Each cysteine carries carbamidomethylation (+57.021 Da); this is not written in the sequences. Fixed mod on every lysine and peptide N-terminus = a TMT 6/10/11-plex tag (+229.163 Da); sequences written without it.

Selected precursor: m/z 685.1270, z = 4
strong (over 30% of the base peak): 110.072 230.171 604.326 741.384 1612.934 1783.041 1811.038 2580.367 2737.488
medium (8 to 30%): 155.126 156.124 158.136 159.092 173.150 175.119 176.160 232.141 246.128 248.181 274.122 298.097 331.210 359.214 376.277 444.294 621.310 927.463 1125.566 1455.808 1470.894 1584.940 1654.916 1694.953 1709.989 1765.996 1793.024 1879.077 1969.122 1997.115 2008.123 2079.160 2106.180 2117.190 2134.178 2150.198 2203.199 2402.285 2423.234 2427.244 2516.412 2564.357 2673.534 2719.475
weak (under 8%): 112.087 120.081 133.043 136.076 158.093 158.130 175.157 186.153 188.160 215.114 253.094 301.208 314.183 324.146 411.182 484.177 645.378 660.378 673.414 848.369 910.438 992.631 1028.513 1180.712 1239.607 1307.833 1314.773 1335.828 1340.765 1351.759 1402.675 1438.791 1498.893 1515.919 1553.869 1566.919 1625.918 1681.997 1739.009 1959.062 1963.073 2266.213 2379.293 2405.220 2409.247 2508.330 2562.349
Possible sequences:
- EFDKKYNPTWHCIVGR (confidence 99%)
Elemental formula: C117[13C]12H196N29[15N]3O31S; Theoretical neutral mass: 2736.4779 Da; Bonds covered: 13 of 15; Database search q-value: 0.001; Precursor neutral mass: 2736.479 Da
Peaks accounted for: precursor (2737.488); b(7) (1612.934); tag ion (230.171); immonium H (110.072); y(6) (741.384); y(5) (604.326); b(9) (1811.038); a(9) (1783.041); y(1) (175.119); a(10) (1969.122); b(9)-H2O (1793.024); b(3) (621.310); y(7) (927.463); y(9) (1125.566); immonium W (159.092); a(7) (1584.940); b(10) (1997.115); y(13) (2117.190); a(11) (2106.180); y(4) (444.294); a(6) (1470.894); b(1) (359.214); internal-CI (274.122); y(2) (232.141); b(11) (2134.178); b(8) (1709.989); internal-HC (298.097); y(3) (331.210); internal-CI-CO (246.128); immonium Y (136.076); immonium C(cam) (133.043); immonium R-NH3 (112.087); internal-WH (324.146); b(5) (1335.828); y(1)-NH3 (158.093); y(10) (1239.607); y(3)-NH3 (314.183); b(6) (1498.893); y(8) (1028.513); y(7)-NH3 (910.438); immonium F (120.081); y(2)-NH3 (215.114); internal-KKYN (992.631); y(11) (1402.675); a(8) (1681.997); y(15) (2379.293); internal-WHC (484.177); internal-HCI (411.182); a(5) (1307.833)

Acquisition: Source organism: Homo sapiens. Experimental condition: strain: iPSC line with NKX2-1 GFP and SFTPC tdTomato reporters; material: iPSC-derived alveolar epithelial type 2 cells; genotype: doxycycline-inducible KRAS G12D in AAVS1; extract: whole proteome; tmt mix: doxycycline vs vehicle. The protease here was trypsin. These spectra were measured on Q Exactive HF-X. Processing: isotope clusters collapsed and converted to charge 1; other peaks left as measured.